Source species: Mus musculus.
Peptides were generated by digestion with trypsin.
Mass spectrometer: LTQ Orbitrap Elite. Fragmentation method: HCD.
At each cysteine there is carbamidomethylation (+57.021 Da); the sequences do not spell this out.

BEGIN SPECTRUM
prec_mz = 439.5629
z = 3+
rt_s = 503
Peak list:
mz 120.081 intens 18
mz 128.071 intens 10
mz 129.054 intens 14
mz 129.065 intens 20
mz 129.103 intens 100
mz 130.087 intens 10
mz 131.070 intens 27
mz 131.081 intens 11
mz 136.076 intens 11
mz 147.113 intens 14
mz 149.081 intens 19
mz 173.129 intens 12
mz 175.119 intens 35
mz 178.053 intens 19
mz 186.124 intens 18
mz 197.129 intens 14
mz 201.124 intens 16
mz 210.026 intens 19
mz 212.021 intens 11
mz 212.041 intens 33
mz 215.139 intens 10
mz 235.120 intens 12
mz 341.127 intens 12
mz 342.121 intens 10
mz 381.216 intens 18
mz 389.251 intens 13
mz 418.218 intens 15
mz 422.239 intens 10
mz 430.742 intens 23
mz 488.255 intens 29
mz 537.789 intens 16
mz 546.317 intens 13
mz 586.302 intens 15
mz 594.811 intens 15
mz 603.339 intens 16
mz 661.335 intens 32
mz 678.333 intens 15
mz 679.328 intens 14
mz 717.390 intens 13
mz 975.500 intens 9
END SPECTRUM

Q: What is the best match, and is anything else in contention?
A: GANVDAKDKWGR
How sure: near certain, 99%

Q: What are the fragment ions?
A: 175.119 y1+; 661.335 y5+; 488.255 y8++; 430.742 y7++; 129.065 b2+; 537.789 y9++; 586.302 y10-NH3++; 594.811 y10++; 418.218 y3+; 546.317 y4+; 975.500 y8+

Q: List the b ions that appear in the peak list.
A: b2.

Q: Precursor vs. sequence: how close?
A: The theoretical value, m/z 439.5617, yields a relative error of +2.7 ppm.